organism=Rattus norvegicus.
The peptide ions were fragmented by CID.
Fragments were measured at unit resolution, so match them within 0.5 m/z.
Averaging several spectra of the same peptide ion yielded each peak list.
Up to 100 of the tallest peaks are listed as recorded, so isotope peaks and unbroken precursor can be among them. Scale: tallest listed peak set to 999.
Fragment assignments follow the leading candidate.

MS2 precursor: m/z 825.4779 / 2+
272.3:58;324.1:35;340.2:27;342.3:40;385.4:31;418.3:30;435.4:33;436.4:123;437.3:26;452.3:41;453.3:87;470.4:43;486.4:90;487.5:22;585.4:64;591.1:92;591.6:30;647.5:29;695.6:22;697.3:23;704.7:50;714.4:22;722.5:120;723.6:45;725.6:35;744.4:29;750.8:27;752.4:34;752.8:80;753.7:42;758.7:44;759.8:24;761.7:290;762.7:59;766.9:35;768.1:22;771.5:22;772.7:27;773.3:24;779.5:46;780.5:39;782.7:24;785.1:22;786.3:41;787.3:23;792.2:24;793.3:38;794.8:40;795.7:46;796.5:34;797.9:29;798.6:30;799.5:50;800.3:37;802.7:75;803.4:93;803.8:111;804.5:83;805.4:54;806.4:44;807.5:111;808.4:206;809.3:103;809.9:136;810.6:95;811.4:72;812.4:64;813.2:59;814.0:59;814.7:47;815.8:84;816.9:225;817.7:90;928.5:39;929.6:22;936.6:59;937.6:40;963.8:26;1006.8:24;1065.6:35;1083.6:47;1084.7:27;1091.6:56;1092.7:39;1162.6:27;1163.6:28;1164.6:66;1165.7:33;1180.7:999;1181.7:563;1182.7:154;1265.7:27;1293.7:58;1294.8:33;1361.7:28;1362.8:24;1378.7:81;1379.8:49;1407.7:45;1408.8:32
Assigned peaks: y2 at 272.3; y3 at 385.4; y4 at 486.4; y5 at 585.4; y6 at 722.5; y8 at 936.6; y9 at 1083.6; y10 at 1180.7; y10²⁺ at 591.1; y11 at 1293.7; y13²⁺ at 761.7; b4 at 470.4; b6 at 714.4; b8 at 928.5; b10 at 1164.6; b11 at 1265.7; b12 at 1378.7; y10-H2O at 1162.6; b3-NH3 at 340.2; b4-H2O at 452.3; b4-NH3 at 453.3; b6-NH3 at 697.3; b7-NH3 at 810.6; b12-NH3 at 1361.7; y4 isotope at 487.5; y6 isotope at 723.6; b8 isotope at 929.6; y8 isotope at 937.6; y9 isotope at 1084.7; b10 isotope at 1165.7; y10 isotope at 1181.7; y11 isotope at 1294.8; b12-NH3 isotope at 1362.8; b12 isotope at 1379.8
Peptide call: KNNLPFLTHVTLPR 0.99
Molecular formula: C76H124N22O19
Monoisotopic mass: 1648.9413 Da
Share of listed intensity explained: 48%
Backbone bonds with an ion: 10 of 13
Order not shown by the fragments: L7-T8, P13-R14